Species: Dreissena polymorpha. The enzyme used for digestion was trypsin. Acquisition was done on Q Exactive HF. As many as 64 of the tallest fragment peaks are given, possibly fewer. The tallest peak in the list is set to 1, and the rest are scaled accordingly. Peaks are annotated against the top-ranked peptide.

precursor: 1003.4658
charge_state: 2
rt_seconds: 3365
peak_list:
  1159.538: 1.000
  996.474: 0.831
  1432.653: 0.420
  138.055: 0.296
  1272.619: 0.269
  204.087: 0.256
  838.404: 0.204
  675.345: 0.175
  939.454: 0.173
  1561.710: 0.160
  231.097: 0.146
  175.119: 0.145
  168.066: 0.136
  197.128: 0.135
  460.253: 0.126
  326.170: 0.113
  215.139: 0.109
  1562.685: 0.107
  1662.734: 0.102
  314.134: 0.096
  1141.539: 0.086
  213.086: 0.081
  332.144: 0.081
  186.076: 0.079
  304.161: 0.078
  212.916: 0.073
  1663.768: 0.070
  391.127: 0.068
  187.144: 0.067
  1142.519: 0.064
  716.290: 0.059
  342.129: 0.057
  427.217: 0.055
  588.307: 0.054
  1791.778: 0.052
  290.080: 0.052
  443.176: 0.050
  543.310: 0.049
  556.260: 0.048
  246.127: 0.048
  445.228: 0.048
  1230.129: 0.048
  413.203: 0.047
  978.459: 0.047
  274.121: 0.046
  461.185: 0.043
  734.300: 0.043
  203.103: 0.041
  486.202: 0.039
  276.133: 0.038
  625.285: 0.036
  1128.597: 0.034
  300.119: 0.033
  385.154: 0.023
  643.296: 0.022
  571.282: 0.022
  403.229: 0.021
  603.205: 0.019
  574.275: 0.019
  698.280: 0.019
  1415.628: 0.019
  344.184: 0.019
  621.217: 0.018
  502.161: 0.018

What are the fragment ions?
{"175.119": "y1", "187.144": "a2", "197.128": "b2-H2O", "203.103": "int. TE-CO", "213.086": "int. TE-H2O", "215.139": "b2", "231.097": "int. TE", "246.127": "int. C[+57.0215]I-CO", "274.121": "int. C[+57.0215]I", "290.080": "int. EC[+57.0215]", "304.161": "y2", "314.134": "int. TET-H2O", "326.170": "b3-H2O", "332.144": "int. TET", "344.184": "b3", "391.127": "int. TEC[+57.0215]", "403.229": "y3", "427.217": "b4-H2O", "445.228": "b4", "460.253": "y4", "461.185": "int. TETE", "556.260": "b5-H2O", "571.282": "y5-NH3", "574.275": "b5", "588.307": "y5", "675.345": "y6", "716.290": "b6-H2O", "734.300": "b6", "838.404": "y7", "939.454": "y8", "978.459": "y9-H2O", "996.474": "y9", "1141.539": "y10-H2O", "1142.519": "y10-NH3", "1159.538": "y10", "1272.619": "y11", "1415.628": "y12-NH3", "1432.653": "y12", "1561.710": "y13", "1662.734": "y14", "1791.778": "y15"}

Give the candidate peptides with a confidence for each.
ITETEC[+57.0215]IYGTYSQGVER, 0.99

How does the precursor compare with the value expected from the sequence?
With a calculated m/z of 1003.4622, the error comes to +3.6 ppm.

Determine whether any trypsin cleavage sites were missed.
It has none.

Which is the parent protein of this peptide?
Lipoxygenase domain-containing protein (DPMN_013206, A0A9D4S276), residues 36 to 52.

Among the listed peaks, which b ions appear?
b2, b3, b4, b5 and b6.